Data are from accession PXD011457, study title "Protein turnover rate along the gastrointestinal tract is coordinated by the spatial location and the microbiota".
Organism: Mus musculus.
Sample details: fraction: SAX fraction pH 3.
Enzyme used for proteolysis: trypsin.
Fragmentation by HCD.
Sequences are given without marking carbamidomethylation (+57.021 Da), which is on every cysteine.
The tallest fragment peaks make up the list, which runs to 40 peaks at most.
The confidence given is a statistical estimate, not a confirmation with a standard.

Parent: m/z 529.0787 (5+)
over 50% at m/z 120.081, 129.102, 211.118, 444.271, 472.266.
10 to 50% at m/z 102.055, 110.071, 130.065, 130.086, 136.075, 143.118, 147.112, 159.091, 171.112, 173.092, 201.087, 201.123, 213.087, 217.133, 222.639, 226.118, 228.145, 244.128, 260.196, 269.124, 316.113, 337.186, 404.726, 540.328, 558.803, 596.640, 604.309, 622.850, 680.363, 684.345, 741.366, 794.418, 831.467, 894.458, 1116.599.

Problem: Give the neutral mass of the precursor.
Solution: 2640.357 Da, where the mass equals 5 times (m/z − 1.00728).

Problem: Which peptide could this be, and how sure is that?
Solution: ARPFPDGLAEDIDKGEVSARQELK
Confidence in the match: almost certain
Other possibilities: none

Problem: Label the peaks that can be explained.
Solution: 102.055 [Imm-E], 120.081 [Imm-F], 129.102 [y1-H2O+], 130.086 [y1-NH3+], 143.118 [int(GL-CO)], 147.112 [y1+], 171.112 [int(GL)], 173.092 [int(AE-CO)], 201.087 [int(AE)], 211.118 [b2-NH3+], 213.087 [int(PD)], 228.145 [b2+], 244.128 [int(DK)], 260.196 [y2+], 316.113 [int(AED)], 444.271 [a4+], 472.266 [b4+], 558.803 [y10++], 596.640 [y16+++], 622.850 [y11++], 680.363 [y12++], 684.345 [b6+], 741.366 [b7+], 794.418 [y14++], 831.467 [y7+], 894.458 [y16++], 1116.599 [y10+]